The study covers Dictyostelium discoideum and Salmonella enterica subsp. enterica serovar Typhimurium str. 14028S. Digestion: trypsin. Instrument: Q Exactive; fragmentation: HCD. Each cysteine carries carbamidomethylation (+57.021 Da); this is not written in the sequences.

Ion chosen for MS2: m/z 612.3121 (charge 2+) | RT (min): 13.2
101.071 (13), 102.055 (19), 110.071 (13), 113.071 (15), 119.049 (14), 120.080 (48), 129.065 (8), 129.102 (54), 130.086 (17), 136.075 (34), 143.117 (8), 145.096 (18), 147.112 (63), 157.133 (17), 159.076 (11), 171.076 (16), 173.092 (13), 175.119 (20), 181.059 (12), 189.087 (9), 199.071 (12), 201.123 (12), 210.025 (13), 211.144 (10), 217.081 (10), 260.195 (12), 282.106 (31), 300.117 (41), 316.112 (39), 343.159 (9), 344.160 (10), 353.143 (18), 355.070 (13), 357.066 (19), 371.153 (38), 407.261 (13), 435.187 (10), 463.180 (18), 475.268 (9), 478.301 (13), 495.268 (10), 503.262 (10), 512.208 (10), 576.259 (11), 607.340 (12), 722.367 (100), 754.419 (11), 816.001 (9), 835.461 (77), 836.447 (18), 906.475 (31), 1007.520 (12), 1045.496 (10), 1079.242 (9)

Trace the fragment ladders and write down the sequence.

Charge 2+ and m/z 612.3121 put the neutral mass of the precursor at 1222.610 Da.

For the y series, read from the C-terminus and start from water plus a proton (19.018):
y1 147.112: +128.094 = K
y2 260.195: +113.083 = L/I
y3 407.261: +147.066 = F
y4 478.301: +71.040 = A
y5 607.340: +129.039 = E
y6 722.367: +115.027 = D
y7 835.461: +113.094 = L/I
Going from the last y ion to the whole peptide (MH+): 388.16 = a gap that this step does not resolve

Result: [388.16]LDEAFLK, incomplete where a mass is shown. Leu and Ile weigh the same, so both are written L.

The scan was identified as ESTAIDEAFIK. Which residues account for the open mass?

The gap of 388.16 is ESTA, calculated 388.159.
Calculated mass 1222.608 Da; observed 1222.610 Da.

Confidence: secure
Annotation: [(102.055, "a1"), (120.080, "imm(F)"), (129.102, "y1-H2O"), (130.086, "y1-NH3"), (145.096, "internal TA-CO"), (147.112, "y1"), (173.092, "internal TA"), (189.087, "a2"), (199.071, "b2-H2O"), (217.081, "b2"), (260.195, "y2"), (300.117, "b3-H2O"), (316.112, "internal DEA"), (371.153, "b4-H2O"), (407.261, "y3"), (463.180, "internal DEAF"), (478.301, "y4"), (495.268, "y9-H2O^2"), (607.340, "y5"), (722.367, "y6"), (835.461, "y7"), (906.475, "y8"), (1007.520, "y9")]